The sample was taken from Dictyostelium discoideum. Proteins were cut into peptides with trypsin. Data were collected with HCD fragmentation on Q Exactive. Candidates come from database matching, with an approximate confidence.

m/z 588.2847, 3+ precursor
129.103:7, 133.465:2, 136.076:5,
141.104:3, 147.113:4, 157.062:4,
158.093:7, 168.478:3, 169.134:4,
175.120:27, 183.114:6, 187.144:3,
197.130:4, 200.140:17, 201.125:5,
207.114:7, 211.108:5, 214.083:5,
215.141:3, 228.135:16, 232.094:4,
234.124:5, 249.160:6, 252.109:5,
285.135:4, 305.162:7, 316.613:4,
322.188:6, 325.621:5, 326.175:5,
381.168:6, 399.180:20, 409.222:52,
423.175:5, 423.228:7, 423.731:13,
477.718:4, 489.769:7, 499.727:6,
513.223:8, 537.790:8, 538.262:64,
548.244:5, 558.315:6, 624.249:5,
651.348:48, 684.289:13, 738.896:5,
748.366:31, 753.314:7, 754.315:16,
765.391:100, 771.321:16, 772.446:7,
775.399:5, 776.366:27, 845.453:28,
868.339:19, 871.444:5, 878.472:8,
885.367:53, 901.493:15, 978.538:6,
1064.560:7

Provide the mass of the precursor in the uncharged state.
The value is 1761.832 Da, the product of (m/z − 1.00728) and 3.

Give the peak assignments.
y1-NH3+ 158.093
y1+ 175.120
int(NI-CO) 200.140
int(NI) 228.135
a2+ 234.124
int(HN) 252.109
int(FH) 285.135
y2-NH3+ 305.162
y2+ 322.188
y5++ 326.175
b3-H2O+ 381.168
b3+ 399.180
y3+ 409.222
int(HNNG) 423.175
b9++ 499.727
b4+ 513.223
y4+ 538.262
y5+ 651.348
b6+ 684.289
y6-NH3+ 748.366
b7-H2O+ 753.314
y6+ 765.391
b7+ 771.321
b8-NH3+ 868.339
y7+ 878.472
b8+ 885.367

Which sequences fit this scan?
{"NFHNNGSNINLESFR": 0.99}

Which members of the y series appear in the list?
y1, y2, y3, y4, y5, y6 and y7.

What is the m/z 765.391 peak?
mz=765.391; ion=y6+; description=the last 6 residues (NLESFR), charge 1+

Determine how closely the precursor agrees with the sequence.
Referenced to the computed m/z of 588.2800, the error is +7.9 ppm.

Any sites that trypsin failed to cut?
No site was missed.